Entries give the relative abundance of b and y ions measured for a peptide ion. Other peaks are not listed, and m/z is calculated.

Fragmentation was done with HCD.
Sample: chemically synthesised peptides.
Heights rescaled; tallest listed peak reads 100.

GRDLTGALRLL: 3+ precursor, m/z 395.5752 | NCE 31
132.102;5 y1
214.130;5 b2
272.148;10 b5++
329.157;61 b3
401.287;34 y3
442.241;35 b4
514.371;81 y4
543.289;6 b5
585.408;29 y5
600.310;23 b6
642.430;100 y6
671.347;8 b7
743.477;6 y7

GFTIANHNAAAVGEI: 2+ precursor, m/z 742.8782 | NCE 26
132.102;18 y1
205.097;4 b2
261.145;14 y2
306.145;9 b3
318.166;35 y3
417.234;28 y4
419.229;2 b4
428.209;3 b8++
441.227;1 y9++
463.728;7 b9++
488.271;10 y5
499.246;30 b10++
533.767;1 y11++
534.765;53 b11++
559.309;3 y6
584.299;15 b12++
590.309;2 y12++
604.309;7 b6
612.810;18 b13++
677.331;6 b14++
741.368;5 b7
855.411;6 b8
881.448;2 y9
926.448;16 b9
995.490;3 y10
997.485;38 b10
1066.528;5 y11
1068.522;100 b11
1167.591;75 b12
1179.612;2 y12
1224.612;21 b13
1280.659;1 y13
1353.655;7 b14

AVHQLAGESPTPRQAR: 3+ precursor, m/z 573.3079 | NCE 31
171.113;2 b2
175.119;6 y1
308.172;30 b3
314.188;1 y5++
374.215;1 y3
413.238;2 y7++
436.230;16 b4
456.754;35 y8++
521.275;1 y9++
549.314;9 b5
549.786;25 y10++
585.305;59 y11++
620.352;5 b6
627.369;1 y5
641.847;93 y12++
705.876;100 y13++
774.406;19 y14++
806.416;2 b8
825.469;1 y7
893.448;1 b9

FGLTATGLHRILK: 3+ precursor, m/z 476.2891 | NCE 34
147.113;33 y1
187.144;15 y3++
205.097;48 b2
260.197;16 y2
318.181;6 b3
333.724;5 y5++
373.281;5 y3
390.266;4 y6++
418.777;15 y7++
469.301;47 y8++
504.819;45 y9++
529.382;14 y4
555.343;100 y10++
611.885;38 y11++
640.396;88 y12++
666.441;30 y5
779.525;7 y6
836.547;27 y7
937.594;26 y8
1008.631;13 y9
1109.679;9 y10

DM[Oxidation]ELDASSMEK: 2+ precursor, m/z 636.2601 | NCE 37
147.113;98 y1
263.070;100 b2
276.155;61 y2
392.112;50 b3
407.196;17 y3
494.228;44 y4
581.260;56 y5
652.297;55 y6
767.324;66 y7
880.408;53 y8
1009.451;44 y9

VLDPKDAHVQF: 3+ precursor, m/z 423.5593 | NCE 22
166.086;39 y1
213.160;12 b2
294.145;3 y2
328.187;34 b3
438.732;3 b8++
471.246;100 y8++
488.267;3 b9++
528.759;15 y9++
552.296;17 b10++
585.301;24 y10++
716.336;3 y6
876.457;2 b8
941.484;2 y8

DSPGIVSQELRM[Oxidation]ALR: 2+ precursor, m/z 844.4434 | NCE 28
175.119;6 y1
288.203;1 y2
357.140;1 b4
359.240;1 y3
470.225;2 b5
506.276;1 y4
516.785;1 y8++
560.301;1 y9++
569.293;1 b6
609.835;1 y10++
665.327;1 b12++
694.888;1 y12++
700.846;1 b13++
743.414;4 y13++
757.388;1 b14++
775.461;2 y6
786.930;100 y14++
913.426;1 b9
1026.510;1 b10
1182.611;1 b11
1218.662;1 y10
1513.768;3 b14

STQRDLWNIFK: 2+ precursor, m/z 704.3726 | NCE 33
147.113;30 y1
189.087;3 b2
294.181;55 y2
351.182;1 b6++
407.265;8 y3
444.222;6 b7++
473.247;4 b4
501.244;21 b8++
521.308;6 y4
557.786;6 b9++
588.274;11 b5
610.333;1 y9++
701.358;22 b6
707.388;3 y5
820.472;2 y6
887.437;29 b7
935.499;2 y7
1001.480;100 b8
1091.600;1 y8
1114.564;37 b9
1219.658;1 y9
1261.632;14 b10

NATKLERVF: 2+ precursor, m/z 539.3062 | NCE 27
166.086;9 y1
186.087;31 b2
265.155;3 y2
287.135;16 b3
396.242;16 y6++
407.233;20 b7++
415.230;3 b4
421.256;12 y3
446.766;66 y7++
456.767;22 b8++
482.285;33 y8++
528.314;8 b5
550.298;41 y4
657.357;4 b6
663.382;100 y5
791.477;61 y6
813.458;3 b7
892.525;60 y7
912.526;2 b8
963.562;3 y8

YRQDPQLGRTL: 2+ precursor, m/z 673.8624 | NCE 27
233.150;2 y2
320.172;3 b2
446.272;2 y4
557.791;7 b9++
559.356;2 y5
563.257;100 b4
608.315;2 b10++
784.468;100 y7
899.495;2 y8
901.453;4 b7
958.474;2 b8
1027.553;4 y9

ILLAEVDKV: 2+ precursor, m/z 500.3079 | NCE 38
118.086;32 y1
227.175;100 b2
246.181;52 y2
361.208;44 y3
460.277;21 y4
589.319;12 y5
660.356;32 y6
773.440;35 y7
886.524;11 y8

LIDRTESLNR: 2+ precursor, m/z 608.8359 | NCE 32
175.119;74 y1
227.175;16 b2
342.202;5 b3
438.238;100 y7++
489.278;34 y4
495.752;11 y8++
498.303;9 b4
618.321;11 y5
719.368;27 y6
728.394;24 b6
815.426;12 b7
928.510;14 b8
1042.553;27 b9

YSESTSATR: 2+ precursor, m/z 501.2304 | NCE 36
175.119;55 y1
251.103;21 b2
276.167;10 y2
434.236;34 y4
535.283;35 y5
622.315;100 y6
751.358;91 y7
838.390;96 y8

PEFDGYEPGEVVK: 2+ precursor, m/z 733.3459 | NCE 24
147.113;13 y1
227.103;100 b2
246.181;14 y2
345.250;9 y3
374.171;28 b3
474.292;1 y4
489.198;43 b4
531.314;3 y5
546.219;6 b5
546.764;1 y10++
620.298;6 y11++
628.366;75 y6
684.820;2 y12++
709.283;16 b6
757.409;28 y7
838.325;28 b7
920.472;11 y8
935.378;1 b8
977.494;38 y9
992.400;1 b9
1092.521;28 y10
1121.442;7 b10
1220.511;8 b11
1239.589;62 y11
1319.579;5 b12
1368.632;12 y12